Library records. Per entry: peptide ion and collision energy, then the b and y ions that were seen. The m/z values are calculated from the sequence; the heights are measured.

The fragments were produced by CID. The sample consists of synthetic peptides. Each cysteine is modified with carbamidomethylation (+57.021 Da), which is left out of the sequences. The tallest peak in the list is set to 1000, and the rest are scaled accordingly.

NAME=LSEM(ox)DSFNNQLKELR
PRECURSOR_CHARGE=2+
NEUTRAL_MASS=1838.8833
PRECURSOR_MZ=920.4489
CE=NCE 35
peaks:
[288.203]=300 = y2 / [330.166]=17 = b3 / [417.246]=383 = y3 / [450.767]=33 = y7++ / [477.201]=33 = b4 /
[507.788]=33 = y8++ / [545.341]=483 = y4 / [581.322]=67 = y9++ / [592.228]=283 = b5 / [624.838]=567 = y10++ /
[658.425]=367 = y5 / [679.260]=33 = b6 / [682.352]=83 = y11++ / [712.330]=33 = b12++ / [755.870]=600 = y12++ /
[786.483]=250 = y6 / [820.391]=583 = y13++ / [826.329]=50 = b7 / [833.393]=17 = b14++ / [863.907]=400 = y14++ /
[900.526]=417 = y7 / [940.372]=50 = b8 / [1014.569]=583 = y8 / [1054.415]=50 = b9 / [1161.637]=367 = y9 /
[1182.473]=100 = b10 / [1248.670]=1000 = y10 / [1295.557]=83 = b11 / [1363.696]=233 = y11 / [1423.652]=100 = b12 /
[1510.732]=50 = y12 / [1552.695]=233 = b13 / [1665.779]=150 = b14

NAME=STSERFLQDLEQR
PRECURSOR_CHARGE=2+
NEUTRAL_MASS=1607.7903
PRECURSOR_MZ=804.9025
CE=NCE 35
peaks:
[303.178]=310 = y2 / [432.220]=30 = y3 / [545.304]=780 = y4 / [561.263]=60 = b5 / [602.825]=210 = y9++ /
[660.331]=130 = y5 / [667.347]=20 = y10++ / [708.331]=30 = b6 / [710.863]=20 = y11++ / [761.386]=30 = y12++ /
[788.390]=100 = y6 / [821.415]=40 = b7 / [901.474]=100 = y7 / [949.474]=100 = b8 / [1048.542]=180 = y8 /
[1064.501]=1000 = b9 / [1177.585]=80 = b10 / [1306.627]=370 = b11 / [1434.686]=70 = b12

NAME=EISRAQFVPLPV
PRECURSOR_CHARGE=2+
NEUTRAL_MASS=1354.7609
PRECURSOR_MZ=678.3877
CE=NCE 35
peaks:
[215.139]=310 = y2 / [328.223]=20 = y3 / [416.719]=10 = b7++ / [425.276]=520 = y4 / [466.253]=20 = b8++ /
[486.267]=40 = b4 / [513.808]=20 = y9++ / [514.780]=70 = b9++ / [524.344]=150 = y5 / [557.304]=70 = b5 /
[571.322]=150 = b10++ / [613.866]=30 = y11++ / [619.848]=420 = b11++ / [671.413]=10 = y6 / [685.363]=30 = b6 /
[799.471]=20 = y7 / [832.431]=150 = b7 / [870.508]=30 = y8 / [931.500]=1000 = b8 / [1028.552]=20 = b9 /
[1113.641]=20 = y10 / [1141.636]=630 = b10

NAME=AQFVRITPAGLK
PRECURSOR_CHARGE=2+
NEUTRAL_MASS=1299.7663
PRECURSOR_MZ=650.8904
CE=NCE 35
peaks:
[200.103]=70 = b2 / [260.197]=60 = y2 / [317.218]=180 = y3 / [347.171]=120 = b3 / [350.224]=10 = y7++ /
[358.216]=20 = b6++ / [388.255]=60 = y4 / [408.740]=40 = b7++ / [428.274]=40 = y8++ / [446.240]=50 = b4 /
[457.266]=50 = b8++ / [477.808]=130 = y9++ / [485.308]=760 = y5 / [492.785]=100 = b9++ / [521.296]=270 = b10++ /
[551.343]=240 = y10++ / [577.838]=400 = b11++ / [586.356]=200 = y6 / [602.341]=220 = b5 / [615.372]=210 = y11++ /
[699.440]=130 = y7 / [715.425]=160 = b6 / [816.473]=980 = b7 / [855.541]=170 = y8 / [913.525]=30 = b8 /
[954.609]=240 = y9 / [984.562]=490 = b9 / [1041.584]=780 = b10 / [1101.678]=300 = y10 / [1154.668]=1000 = b11

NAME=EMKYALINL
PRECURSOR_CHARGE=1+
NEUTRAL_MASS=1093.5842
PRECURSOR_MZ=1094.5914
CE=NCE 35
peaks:
[359.229]=10 = y3 / [389.185]=20 = b3 / [543.350]=10 = y5 / [552.249]=160 = b4 / [623.286]=120 = b5 /
[706.413]=50 = y6 / [736.370]=360 = b6 / [834.508]=200 = y7 / [849.454]=1000 = b7 / [963.497]=420 = b8 /
[965.549]=130 = y8

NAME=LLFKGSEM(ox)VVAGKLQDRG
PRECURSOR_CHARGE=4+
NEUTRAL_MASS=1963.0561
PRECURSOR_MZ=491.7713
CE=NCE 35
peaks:
[227.175]=40 = b2 / [315.182]=20 = y9+++ / [387.217]=30 = y7++ / [388.221]=20 = b7++ / [397.217]=40 = y11+++ /
[422.735]=100 = y8++ / [461.739]=60 = b8++ / [472.270]=220 = y9++ / [511.273]=40 = b9++ / [521.804]=50 = y10++ /
[530.947]=30 = y15+++ / [560.807]=30 = b10++ / [579.970]=1000 = y16+++ / [595.322]=20 = y11++ / [617.665]=120 = y17+++ /
[646.392]=10 = b6 / [688.884]=40 = b13++ / [731.870]=20 = y14++ / [775.435]=10 = b7 / [922.470]=20 = b8

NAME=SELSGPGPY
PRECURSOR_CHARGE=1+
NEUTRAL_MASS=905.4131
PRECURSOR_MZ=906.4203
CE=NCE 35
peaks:
[279.134]=250 = y2 / [336.155]=90 = y3 / [433.208]=1000 = y4 / [490.230]=670 = y5 / [571.272]=20 = b6 /
[577.262]=510 = y6 / [628.294]=150 = b7 / [690.346]=410 = y7 / [725.346]=110 = b8

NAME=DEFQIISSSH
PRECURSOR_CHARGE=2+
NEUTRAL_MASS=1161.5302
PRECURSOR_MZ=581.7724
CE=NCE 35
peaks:
[243.109]=50 = y2 / [245.077]=230 = b2 / [330.141]=250 = y3 / [392.145]=160 = b3 / [417.173]=990 = y4 /
[459.738]=390 = y8++ / [520.204]=250 = b4 / [524.259]=40 = y9++ / [530.257]=1000 = y5 / [633.288]=660 = b5 /
[643.341]=570 = y6 / [746.372]=660 = b6 / [771.400]=340 = y7 / [833.404]=240 = b7 / [918.468]=380 = y8 /
[920.436]=40 = b8 / [1007.468]=30 = b9

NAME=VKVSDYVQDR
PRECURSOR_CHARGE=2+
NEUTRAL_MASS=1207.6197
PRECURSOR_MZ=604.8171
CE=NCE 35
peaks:
[175.119]=20 = y1 / [228.171]=160 = b2 / [290.146]=20 = y2 / [327.239]=130 = b3 / [414.271]=20 = b4 /
[418.204]=70 = y3 / [517.273]=80 = y4 / [529.298]=230 = b5 / [555.283]=330 = y9++ / [680.336]=380 = y5 /
[692.361]=40 = b6 / [791.430]=40 = b7 / [795.363]=140 = y6 / [882.395]=670 = y7 / [919.488]=20 = b8 /
[981.464]=1000 = y8 / [1034.515]=80 = b9

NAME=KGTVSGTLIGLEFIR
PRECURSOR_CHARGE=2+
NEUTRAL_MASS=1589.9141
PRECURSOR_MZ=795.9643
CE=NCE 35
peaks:
[287.171]=28 = b3 / [288.203]=70 = y2 / [386.240]=70 = b4 / [424.255]=28 = y7++ / [429.258]=28 = b9++ /
[435.271]=211 = y3 / [457.769]=28 = b10++ / [473.272]=42 = b5 / [480.797]=14 = y8++ / [514.311]=42 = b11++ /
[530.293]=85 = b6 / [531.321]=42 = y9++ / [559.832]=42 = y10++ / [564.314]=155 = y4 / [578.832]=42 = b12++ /
[603.348]=56 = y11++ / [631.341]=127 = b7 / [652.366]=85 = b13++ / [677.398]=127 = y5 / [703.406]=85 = y13++ /
[708.909]=113 = b14++ / [731.917]=183 = y14++ / [734.420]=1000 = y6 / [744.425]=324 = b8 / [847.504]=648 = y7 /
[857.509]=352 = b9 / [914.531]=99 = b10 / [960.588]=380 = y8 / [1027.615]=99 = b11 / [1061.635]=253 = y9 /
[1118.657]=591 = y10 / [1156.657]=155 = b12 / [1205.689]=873 = y11 / [1303.726]=56 = b13 / [1304.757]=211 = y12 /
[1405.805]=70 = y13 / [1416.810]=127 = b14 / [1462.826]=282 = y14

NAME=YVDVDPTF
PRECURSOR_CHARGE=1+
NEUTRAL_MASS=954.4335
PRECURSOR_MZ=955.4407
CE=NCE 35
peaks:
[267.134]=10 = y2 / [364.187]=630 = y3 / [378.166]=170 = b3 / [477.234]=80 = b4 / [479.214]=450 = y4 /
[578.282]=40 = y5 / [592.261]=1000 = b5 / [689.314]=60 = b6 / [693.309]=110 = y6 / [790.362]=440 = b7

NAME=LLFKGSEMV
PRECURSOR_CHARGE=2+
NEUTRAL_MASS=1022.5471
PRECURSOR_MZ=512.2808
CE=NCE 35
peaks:
[227.175]=280 = b2 / [249.127]=120 = y2 / [374.244]=40 = b3 / [378.169]=10 = y3 / [388.221]=10 = b7++ /
[399.197]=50 = y7++ / [453.741]=190 = b8++ / [455.739]=40 = y8++ / [502.339]=40 = b4 / [522.223]=20 = y5 /
[559.360]=10 = b5 / [646.392]=30 = b6 / [650.318]=70 = y6 / [775.435]=290 = b7 / [797.386]=1000 = y7 /
[906.475]=300 = b8 / [910.470]=40 = y8

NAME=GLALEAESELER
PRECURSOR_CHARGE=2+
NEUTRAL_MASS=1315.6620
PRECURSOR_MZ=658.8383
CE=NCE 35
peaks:
[242.150]=180 = b3 / [304.162]=180 = y2 / [355.234]=140 = b4 / [417.246]=240 = y3 / [481.725]=20 = y8++ /
[484.277]=270 = b5 / [538.267]=150 = y9++ / [546.288]=260 = y4 / [555.314]=280 = b6 / [573.786]=220 = y10++ /
[633.320]=630 = y5 / [684.356]=280 = b7 / [762.363]=580 = y6 / [771.388]=170 = b8 / [833.400]=1000 = y7 /
[900.431]=130 = b9 / [962.443]=750 = y8 / [1013.515]=170 = b10 / [1075.527]=180 = y9 / [1142.558]=140 = b11 /
[1146.564]=80 = y10